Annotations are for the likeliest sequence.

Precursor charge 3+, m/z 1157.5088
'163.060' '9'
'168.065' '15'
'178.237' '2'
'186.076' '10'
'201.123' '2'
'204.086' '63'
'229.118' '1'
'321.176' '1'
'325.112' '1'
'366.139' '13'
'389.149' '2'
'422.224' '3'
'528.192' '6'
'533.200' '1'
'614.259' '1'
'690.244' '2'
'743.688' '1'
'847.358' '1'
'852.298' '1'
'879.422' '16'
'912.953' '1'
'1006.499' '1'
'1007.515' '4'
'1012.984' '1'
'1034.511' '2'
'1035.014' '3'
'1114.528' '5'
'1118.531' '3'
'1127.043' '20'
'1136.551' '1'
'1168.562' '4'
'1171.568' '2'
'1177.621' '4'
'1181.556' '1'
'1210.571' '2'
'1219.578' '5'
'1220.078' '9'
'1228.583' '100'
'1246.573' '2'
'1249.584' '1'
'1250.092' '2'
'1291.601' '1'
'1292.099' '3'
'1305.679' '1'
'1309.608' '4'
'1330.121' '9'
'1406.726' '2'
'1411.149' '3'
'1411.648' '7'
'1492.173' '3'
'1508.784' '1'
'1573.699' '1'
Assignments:
* 321.176 = y_3 +SSK
* 422.224 = y_4 +T
* 879.422 = y_8
* 1007.515 = y_9 +K
* 1177.621 = y_11 +GL
* 1305.679 = y_12 +Q
* 1406.726 = y_13 +T
* 1012.984 = y_19²⁺
* 229.118 = b_2 +DL
* 389.149 = b_3 +C(cam)
* 533.200 = b_5 +GS
* 847.358 = b_8 +VNT
* 1246.573 = b_12
* 614.259 = b_6-H2O
* 201.123 = a_2
* 168.065 = ox HexNAc-2H2O
* 186.076 = ox HexNAc-H2O
* 204.086 = ox HexNAc
* 366.139 = ox HexHexNAc
* 528.192 = ox Hex2HexNAc
* 1127.043 = Y0²⁺
* 1330.121 = Y2²⁺
* 1411.149 = Y3²⁺
* 1492.173 = Y4²⁺
* 1411.648 = Y3²⁺+i
Best hit: DLC(cam)GSVN(HexNAc2Hex5)TTQGLKPC(cam)SITSSK with an M+1 precursor
Confidence in the match: 90%
Alternative assignments: none close
Calculated mass: 3468.5005 Da; Matched intensity: 53%; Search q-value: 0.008

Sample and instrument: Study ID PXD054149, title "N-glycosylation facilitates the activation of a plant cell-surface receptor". Sample: Arabidopsis thaliana. The sample: material: seedlings, MIK2-HA gel band; genotype: 35S::MIK2-HA overexpression; time: 2 weeks; medium: 1/2 MS plates; extract: anti-HA immunoprecipitation, in-gel trypsin digest. enzyme=trypsin. Spectra were acquired by HCD fragmentation; the instrument was Orbitrap Fusion Lumos.